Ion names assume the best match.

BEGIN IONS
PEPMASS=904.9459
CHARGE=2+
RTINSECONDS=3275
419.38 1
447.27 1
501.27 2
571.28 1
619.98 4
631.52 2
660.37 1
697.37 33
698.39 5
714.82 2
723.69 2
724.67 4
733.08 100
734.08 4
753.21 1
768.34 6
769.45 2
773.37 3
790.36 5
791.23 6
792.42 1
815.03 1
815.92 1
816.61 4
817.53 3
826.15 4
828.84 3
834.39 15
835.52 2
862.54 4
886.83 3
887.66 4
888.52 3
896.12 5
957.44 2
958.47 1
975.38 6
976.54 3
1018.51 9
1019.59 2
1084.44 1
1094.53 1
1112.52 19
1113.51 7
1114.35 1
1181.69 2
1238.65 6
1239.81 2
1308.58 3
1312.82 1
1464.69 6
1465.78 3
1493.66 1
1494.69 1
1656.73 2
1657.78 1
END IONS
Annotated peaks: y4 at 501.27, y11^2 at 619.98, y6 at 697.37, y6 isotope at 698.39, y13^2 at 733.08, b8-H2O at 773.37, y14^2 at 790.36, b8 at 791.23, b8 isotope at 792.42, b16^2 at 828.84, y7 at 834.39, y7 isotope at 835.52, p-H2O^2 at 896.12, b10-H2O at 957.44, b10-H2O isotope at 958.47, b10 at 975.38, b10 isotope at 976.54, y9 at 1018.51, y9 isotope at 1019.59, b11 at 1112.52, b11 isotope at 1113.51, y10 at 1181.69, y11 at 1238.65, y11 isotope at 1239.81, b13 at 1308.58, y13 at 1464.69, y13 isotope at 1465.78, b15 at 1493.66, b15 isotope at 1494.69, b16 at 1656.73, b16 isotope at 1657.78
Putative peptide: SAADPEGYLAHPVNAYK(+6.02)
Estimated confidence: 99%
Modified residues: a heavy SILAC label on K17
Monoisotopic mass: 1807.8836 Da
Error: -3.5 ppm
Explained intensity: 81%
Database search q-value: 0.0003

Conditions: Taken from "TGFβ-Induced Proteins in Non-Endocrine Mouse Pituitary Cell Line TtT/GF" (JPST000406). The origin of the sample is Mus musculus. Sample details: strain: TtT/GF; material: cultured cells; silac mix: vehicle (light) and TGFβ (heavy); fraction: fraction 9. Enzyme used for proteolysis: trypsin. For these measurements the instrument was LTQ Orbitrap. Fragment masses are of low resolution, good to about 0.5 m/z.